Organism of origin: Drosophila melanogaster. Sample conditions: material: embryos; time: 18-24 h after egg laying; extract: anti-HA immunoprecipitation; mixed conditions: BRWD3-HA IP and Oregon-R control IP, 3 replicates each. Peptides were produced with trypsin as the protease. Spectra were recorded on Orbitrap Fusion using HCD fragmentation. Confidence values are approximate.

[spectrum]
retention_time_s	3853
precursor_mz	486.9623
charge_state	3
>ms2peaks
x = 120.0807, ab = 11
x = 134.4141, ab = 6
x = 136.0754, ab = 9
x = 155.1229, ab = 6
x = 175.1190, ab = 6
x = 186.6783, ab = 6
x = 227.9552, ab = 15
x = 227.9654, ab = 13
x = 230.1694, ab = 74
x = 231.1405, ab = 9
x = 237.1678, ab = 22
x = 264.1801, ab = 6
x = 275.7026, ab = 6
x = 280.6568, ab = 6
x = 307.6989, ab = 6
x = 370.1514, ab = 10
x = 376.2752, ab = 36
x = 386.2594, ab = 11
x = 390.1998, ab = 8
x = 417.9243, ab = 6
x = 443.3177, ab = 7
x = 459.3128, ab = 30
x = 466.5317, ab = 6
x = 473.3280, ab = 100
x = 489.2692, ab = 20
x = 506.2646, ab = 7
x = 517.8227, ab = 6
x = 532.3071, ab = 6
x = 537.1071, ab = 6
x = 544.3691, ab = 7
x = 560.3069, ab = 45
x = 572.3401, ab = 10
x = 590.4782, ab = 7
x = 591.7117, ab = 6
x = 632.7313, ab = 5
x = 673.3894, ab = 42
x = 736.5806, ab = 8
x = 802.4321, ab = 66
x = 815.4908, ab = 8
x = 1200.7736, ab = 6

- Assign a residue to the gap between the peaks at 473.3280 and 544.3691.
  Difference 71.0411, in line with alanine (A) (residue mass 71.0371).

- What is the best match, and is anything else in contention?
  [+229.1629]-C[+57.0215]VALELAPK[+229.1629] [confident, 99%]

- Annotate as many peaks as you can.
  230.1694: intact tag; 237.1678: y2++; 376.2752: y1; 390.1998: b1; 473.3280: y2; 489.2692: b2; 532.3071: a3; 544.3691: y3; 560.3069: b3; 673.3894: b4; 802.4321: b5

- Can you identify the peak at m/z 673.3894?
  The ion b4 gives the peak at m/z 673.3894; it corresponds to the first 4 residues (CVAL), charge 1+.